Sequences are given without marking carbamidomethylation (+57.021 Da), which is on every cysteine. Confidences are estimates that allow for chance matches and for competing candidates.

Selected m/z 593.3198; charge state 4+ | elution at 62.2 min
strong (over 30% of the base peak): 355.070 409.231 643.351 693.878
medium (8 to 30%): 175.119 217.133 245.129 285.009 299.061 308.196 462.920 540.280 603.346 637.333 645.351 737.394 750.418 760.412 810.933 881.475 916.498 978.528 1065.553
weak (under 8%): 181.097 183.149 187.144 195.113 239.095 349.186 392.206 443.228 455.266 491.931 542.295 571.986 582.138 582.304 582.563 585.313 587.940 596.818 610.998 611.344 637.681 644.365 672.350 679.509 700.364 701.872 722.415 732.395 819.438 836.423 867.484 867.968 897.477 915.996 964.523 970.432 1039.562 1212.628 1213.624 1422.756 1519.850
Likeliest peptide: FPPTPPLFSPPPR[Dimethyl]HHLDPHR (0.85); another sequence or form (0.15)
Modified residues: dimethylation on R13; Calculated mass: 2369.2545 Da; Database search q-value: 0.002; Source protein: BCL11 transcription factor A (BCL11A, Q9H165); Residues: 259-278; Protein's organism: Homo sapiens; Residues whose order the peaks leave open: F1-P2, P3-T4, P11-D17, P18-H19
Peak labels: 175.119: y1 +R, 409.231: y3 +PH, 645.351: y10++, 693.878: y11++ +P, 462.920: y11+++, 737.394: y12++ +S, 491.931: y12+++, 810.933: y13++ +F, 915.996: y15++ +PL, 610.998: y15+++, 964.523: y16++ +P, 643.351: y16+++, 245.129: b2 +FP, 443.228: b4 +PT, 540.280: b5 +P, 637.333: b6 +P, 750.418: b7 +L, 897.477: b8 +F, 392.206: y3-NH3, 217.133: a2, 195.113: PP internal, 308.196: PPL internal, 455.266: PPLF internal, 542.295: PPLFS internal, 603.346: PPTPPL internal, 916.498: y15++ iso1

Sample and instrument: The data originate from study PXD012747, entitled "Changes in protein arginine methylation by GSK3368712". In terms of species, the sample is from Homo sapiens. The digestion used trypsin. Method used for fragmentation: HCD.